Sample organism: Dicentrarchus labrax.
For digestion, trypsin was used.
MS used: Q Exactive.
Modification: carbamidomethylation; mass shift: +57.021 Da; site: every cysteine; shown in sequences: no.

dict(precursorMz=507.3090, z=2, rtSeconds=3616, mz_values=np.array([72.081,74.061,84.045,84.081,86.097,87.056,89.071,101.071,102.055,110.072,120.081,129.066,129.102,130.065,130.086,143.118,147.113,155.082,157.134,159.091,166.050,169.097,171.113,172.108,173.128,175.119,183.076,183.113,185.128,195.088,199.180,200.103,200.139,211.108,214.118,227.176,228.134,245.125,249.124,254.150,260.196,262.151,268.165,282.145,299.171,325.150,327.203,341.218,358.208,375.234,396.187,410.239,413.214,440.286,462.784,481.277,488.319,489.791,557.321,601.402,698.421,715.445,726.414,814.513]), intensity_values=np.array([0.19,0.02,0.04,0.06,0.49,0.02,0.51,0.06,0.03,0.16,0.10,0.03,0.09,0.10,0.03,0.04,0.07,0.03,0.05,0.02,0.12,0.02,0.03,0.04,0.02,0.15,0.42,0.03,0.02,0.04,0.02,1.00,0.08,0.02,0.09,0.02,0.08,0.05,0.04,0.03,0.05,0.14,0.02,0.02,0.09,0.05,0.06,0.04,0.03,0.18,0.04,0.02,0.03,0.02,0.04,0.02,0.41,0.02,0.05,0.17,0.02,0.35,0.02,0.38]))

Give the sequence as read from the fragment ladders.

A precursor at m/z 507.3090 with charge 2+ means a neutral mass of 1012.603 Da.

From a start of water plus a proton (19.018), the y ions read from the C-terminal end:
y1 175.119: +156.101 = R
y2 262.151: +87.032 = S
y3 375.234: +113.083 = L/I
y4 488.319: +113.085 = L/I
y5 601.402: +113.083 = L/I
y6 715.445: +114.043 = N
y7 814.513: +99.068 = V
Remainder from the last y ion to MH+: 199.10 = a gap (could be A + Q, in either order)

Reading from the N-terminal end, the b series starts at a proton (1.007):
b2 200.103: +199.096 = a gap (could be A + Q, in either order)
b3 299.171: +99.068 = V
b4 413.214: +114.043 = N

That gives [gap 199.096]VNLLLSR; these steps do not settle the rest. I and L are not distinguished.

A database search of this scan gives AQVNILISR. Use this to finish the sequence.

199.096 Da is AQ, whose residues add up to 199.096.
The whole peptide comes to 1012.603 Da, against 1012.603 measured.

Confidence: firm, 99%
Identified fragments:
ion	m/z
immonium V	72.081
immonium Q-NH3	84.045
immonium L/I	86.097
immonium N	87.056
immonium Q	101.071
a2	172.108
y1	175.119
b2-NH3	183.076
int IL-CO	199.180
b2	200.103
int QV-CO	200.139
int VN	214.118
int IL	227.176
int QV	228.134
y2-NH3	245.125
y2	262.151
b3-NH3	282.145
b3	299.171
int VNI	327.203
int NIL	341.218
y3-NH3	358.208
y3	375.234
b4-NH3	396.187
b4	413.214
int VNIL	440.286
y8-H2O(2+)	462.784
y4	488.319
y5	601.402
y6-NH3	698.421
y6	715.445
y7	814.513